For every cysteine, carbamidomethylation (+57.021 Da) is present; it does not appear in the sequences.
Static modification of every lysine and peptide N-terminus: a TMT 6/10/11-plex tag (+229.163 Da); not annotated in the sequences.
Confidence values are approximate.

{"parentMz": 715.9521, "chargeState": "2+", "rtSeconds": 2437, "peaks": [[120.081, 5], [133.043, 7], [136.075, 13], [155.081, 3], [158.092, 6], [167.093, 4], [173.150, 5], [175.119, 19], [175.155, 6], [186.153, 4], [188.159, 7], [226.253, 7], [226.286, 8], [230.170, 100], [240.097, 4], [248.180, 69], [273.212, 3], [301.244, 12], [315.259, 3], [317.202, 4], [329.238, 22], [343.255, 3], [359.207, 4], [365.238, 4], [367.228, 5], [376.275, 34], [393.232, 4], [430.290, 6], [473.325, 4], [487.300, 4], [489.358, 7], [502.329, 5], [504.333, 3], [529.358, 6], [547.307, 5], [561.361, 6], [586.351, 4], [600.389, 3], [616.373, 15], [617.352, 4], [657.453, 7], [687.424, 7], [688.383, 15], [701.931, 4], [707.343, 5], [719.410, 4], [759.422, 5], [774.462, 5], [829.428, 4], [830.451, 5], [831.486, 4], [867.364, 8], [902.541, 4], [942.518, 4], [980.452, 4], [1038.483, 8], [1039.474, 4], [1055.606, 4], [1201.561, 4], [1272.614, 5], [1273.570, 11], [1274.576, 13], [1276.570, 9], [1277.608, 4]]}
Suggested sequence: SLVASSPALK
P(correct): 90%
Formula: C59[13C]8H117N13[15N]2O18
Bond coverage: 8 of 9
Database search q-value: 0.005
Species: Homo sapiens
Stretches of unproven order: P7-A8
Peaks accounted for: 376.275 = y1; 489.358 = y2; 657.453 = y4; 902.541 = y7; 317.202 = b1; 430.290 = b2; 529.358 = b3; 600.389 = b4; 687.424 = b5; 774.462 = b6; 230.170 = tag ion

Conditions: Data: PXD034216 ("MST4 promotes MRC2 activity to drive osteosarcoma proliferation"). This one is from Homo sapiens. Sample details: strain: SaOS-2; material: osteosarcoma cells; tmt mix: MST4 overexpression and empty vector control, three replicates each. Peptides were produced with trypsin as the protease. The instrument in this experiment was Orbitrap Fusion; ions were fragmented by HCD.